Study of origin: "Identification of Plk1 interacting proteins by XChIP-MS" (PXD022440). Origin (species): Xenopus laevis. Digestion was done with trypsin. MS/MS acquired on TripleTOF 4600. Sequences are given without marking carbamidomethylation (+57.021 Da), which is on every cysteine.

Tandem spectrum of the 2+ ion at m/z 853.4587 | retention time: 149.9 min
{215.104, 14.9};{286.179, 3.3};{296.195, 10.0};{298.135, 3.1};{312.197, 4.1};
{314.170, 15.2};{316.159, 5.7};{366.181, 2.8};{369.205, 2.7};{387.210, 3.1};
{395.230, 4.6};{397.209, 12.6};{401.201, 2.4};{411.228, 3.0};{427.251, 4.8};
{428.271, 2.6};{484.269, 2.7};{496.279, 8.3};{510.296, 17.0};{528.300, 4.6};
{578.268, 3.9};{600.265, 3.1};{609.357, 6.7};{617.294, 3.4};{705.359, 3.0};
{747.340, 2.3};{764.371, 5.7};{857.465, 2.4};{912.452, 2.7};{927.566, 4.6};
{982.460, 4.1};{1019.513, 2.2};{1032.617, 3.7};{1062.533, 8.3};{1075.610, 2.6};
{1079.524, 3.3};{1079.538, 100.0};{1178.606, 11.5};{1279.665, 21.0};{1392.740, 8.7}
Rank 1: DVVITVPAFFNQAER (prob. 99%)
Error: +11.3 ppm
Explained intensity: 40%
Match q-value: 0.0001
Neutral mass: 1704.903 Da
Explained peaks:
617.294 y5
764.371 y6
982.460 y8
1079.524 y9
1178.606 y10
1279.665 y11
1392.740 y12
215.104 b2
314.170 b3
427.251 b4
528.300 b5
600.265 y5-NH3
747.340 y6-NH3
510.296 b5-H2O
609.357 b6-H2O
286.179 a3
366.181 int AFF